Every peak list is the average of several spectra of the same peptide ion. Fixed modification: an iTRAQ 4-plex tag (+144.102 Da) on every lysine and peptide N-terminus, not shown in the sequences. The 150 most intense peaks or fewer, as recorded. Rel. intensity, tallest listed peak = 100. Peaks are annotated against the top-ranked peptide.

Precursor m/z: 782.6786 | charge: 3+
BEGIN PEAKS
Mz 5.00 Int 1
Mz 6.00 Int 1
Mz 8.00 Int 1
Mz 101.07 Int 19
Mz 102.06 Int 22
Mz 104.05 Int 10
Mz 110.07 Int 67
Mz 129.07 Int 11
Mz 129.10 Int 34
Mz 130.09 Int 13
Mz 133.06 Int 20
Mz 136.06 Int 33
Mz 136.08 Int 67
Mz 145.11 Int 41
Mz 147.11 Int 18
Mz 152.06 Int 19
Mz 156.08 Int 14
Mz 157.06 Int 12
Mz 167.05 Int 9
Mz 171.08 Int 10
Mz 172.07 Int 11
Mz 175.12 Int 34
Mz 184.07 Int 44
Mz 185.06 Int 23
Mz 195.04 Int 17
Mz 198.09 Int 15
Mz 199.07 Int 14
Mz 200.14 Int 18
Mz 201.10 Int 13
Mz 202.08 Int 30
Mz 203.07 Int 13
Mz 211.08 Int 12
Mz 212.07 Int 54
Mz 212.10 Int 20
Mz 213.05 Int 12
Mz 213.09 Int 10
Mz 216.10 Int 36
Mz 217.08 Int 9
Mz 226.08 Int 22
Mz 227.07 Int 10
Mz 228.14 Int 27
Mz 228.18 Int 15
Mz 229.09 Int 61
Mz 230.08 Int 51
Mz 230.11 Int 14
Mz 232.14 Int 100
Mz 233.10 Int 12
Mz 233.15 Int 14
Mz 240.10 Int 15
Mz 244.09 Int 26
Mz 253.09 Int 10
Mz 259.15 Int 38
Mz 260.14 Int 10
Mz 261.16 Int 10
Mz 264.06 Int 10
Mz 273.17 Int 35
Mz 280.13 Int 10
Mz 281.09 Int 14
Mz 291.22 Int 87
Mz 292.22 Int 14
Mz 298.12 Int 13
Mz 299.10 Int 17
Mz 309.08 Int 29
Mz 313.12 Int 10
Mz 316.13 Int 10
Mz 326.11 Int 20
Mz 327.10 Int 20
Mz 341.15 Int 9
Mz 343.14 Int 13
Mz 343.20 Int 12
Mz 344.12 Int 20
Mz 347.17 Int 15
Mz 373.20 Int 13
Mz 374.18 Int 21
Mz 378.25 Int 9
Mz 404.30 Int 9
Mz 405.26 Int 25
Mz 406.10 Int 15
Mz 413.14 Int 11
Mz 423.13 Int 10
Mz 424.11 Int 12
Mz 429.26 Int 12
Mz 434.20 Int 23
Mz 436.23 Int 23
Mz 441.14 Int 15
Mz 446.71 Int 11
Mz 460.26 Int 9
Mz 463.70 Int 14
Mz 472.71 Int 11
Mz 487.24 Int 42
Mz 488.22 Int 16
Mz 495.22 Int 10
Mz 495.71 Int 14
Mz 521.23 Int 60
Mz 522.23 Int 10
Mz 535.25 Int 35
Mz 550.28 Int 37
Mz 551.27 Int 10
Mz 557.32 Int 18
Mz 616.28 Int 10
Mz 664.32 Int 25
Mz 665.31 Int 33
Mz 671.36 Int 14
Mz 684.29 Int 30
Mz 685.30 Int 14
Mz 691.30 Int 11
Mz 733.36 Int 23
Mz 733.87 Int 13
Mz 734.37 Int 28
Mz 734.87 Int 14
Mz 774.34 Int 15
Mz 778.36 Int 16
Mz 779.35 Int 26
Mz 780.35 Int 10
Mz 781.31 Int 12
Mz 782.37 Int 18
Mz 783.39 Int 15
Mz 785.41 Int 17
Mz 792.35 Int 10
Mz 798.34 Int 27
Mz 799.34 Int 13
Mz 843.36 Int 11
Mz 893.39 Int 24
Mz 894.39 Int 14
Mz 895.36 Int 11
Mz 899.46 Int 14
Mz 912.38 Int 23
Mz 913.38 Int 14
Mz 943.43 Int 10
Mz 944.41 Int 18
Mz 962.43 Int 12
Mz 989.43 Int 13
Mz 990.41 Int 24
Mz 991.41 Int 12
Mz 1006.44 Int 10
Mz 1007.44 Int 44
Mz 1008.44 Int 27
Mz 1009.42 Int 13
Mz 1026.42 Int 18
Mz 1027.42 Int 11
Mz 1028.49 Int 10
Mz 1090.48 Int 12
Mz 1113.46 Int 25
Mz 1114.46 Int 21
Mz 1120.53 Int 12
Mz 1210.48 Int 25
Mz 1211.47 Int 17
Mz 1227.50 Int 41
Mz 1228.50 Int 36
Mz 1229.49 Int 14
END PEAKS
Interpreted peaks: y1 +R (175.12) | y2 +G (232.14) | y3 +D (347.17) | y4 +S (434.20) | y5 +S (521.23) | y6 +Y (684.29) | y7 +N (798.34) | y8 +N (912.38) | y9 +N (1026.42) | y10 +S (1113.46) | y11 +N (1227.50) | b1 +Q (273.17) | b2 +Y (436.23) | b3 +N (550.28) | b4 +N (664.32) | b5 +N (778.36) | y8-NH3 (895.36) | y11-NH3 (1210.48) | b7-NH3 (989.43) | int(NSN-H2O) (298.12) | int(NSN) (316.13) | int(NNN) (343.14) | imm. Q (101.07) | imm. Y (136.08) | whole tag (145.11) | y5 isotope (522.23) | b3 isotope (551.27) | y6 isotope (685.30) | y7 isotope (799.34) | y8 isotope (913.38) | y9 isotope (1027.42) | y10 isotope (1114.46) | y11-NH3 isotope (1211.47) | y11 isotope (1228.50) | y11 2nd isotope (1229.49)
Shortlist:
1. QYNNNNNINSNNNYSSDGR (prob. 99%)

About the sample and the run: The sample material stems from Plasmodium falciparum. Which fragmentation method? HCD.